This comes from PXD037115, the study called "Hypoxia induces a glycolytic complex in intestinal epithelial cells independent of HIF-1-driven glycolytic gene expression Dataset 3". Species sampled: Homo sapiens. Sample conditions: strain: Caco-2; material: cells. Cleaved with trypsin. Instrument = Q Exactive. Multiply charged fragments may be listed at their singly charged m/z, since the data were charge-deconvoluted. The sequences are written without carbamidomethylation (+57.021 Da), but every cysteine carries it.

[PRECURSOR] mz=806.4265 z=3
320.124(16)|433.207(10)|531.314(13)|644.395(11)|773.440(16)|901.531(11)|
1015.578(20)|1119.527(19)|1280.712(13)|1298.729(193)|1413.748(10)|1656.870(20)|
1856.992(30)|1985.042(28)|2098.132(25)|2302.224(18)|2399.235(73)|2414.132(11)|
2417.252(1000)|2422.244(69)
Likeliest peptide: NGFIQSLK(fo)DDPSVSKEILAEAK
Probability: 10%
Close rivals: NGFIQSLKDDPS(fo)VSKEILAEAK - 10%; NGFIQSLKDDPSVS(fo)KEILAEAK - 10%; NGFIQS(fo)LKDDPSVSKEILAEAK - 5%
Observed mass: 2416.258 Da
Fragment assignments for the leading candidate: y5 (531.314) | y6 (644.395) | y7 (773.440) | y8 (901.531) | p (2417.252)